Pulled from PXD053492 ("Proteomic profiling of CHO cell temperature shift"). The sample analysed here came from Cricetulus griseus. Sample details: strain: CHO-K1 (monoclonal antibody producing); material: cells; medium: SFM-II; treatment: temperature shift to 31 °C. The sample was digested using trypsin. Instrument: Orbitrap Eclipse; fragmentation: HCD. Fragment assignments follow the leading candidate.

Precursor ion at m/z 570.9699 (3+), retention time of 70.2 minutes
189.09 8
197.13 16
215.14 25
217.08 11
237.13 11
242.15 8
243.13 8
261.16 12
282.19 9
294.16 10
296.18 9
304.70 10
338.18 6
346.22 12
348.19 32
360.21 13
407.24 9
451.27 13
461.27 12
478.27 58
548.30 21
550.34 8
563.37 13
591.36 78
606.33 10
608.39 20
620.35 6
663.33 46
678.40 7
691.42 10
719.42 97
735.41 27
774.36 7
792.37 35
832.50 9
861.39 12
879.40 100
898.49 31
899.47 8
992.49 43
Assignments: 189.09: internal SE-CO | 217.08: internal SE | 237.13: b2 | 242.15: internal LQ | 261.16: y2 | 294.16: b3 | 296.18: b6 2+ | 348.19: y3 | 360.21: b7 2+ | 407.24: b4 | 451.27: b9-H2O 2+ | 461.27: y4 | 478.27: b5 | 548.30: y5 | 563.37: a6 | 591.36: b6 | 663.33: y6 | 691.42: a7 | 719.42: b7 | 774.36: y7-H2O | 792.37: y7 | 832.50: b8 | 861.39: y8-H2O | 879.40: y8 | 992.49: y9
Interpretation: VHGLALQISEDSLSNK
Match confidence: 99%
Modifications: none
Theoretical neutral mass: 1709.8948 Da
Mass error: -4.1 ppm
Bond coverage: 13 of 15
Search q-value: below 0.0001
From protein: Monofunctional C1-tetrahydrofolate synthase, mitochondrial (Mthfd1l, G3GU10)
Location: 150-165
Organism: Cricetulus griseus
Measured neutral mass: 1709.888 Da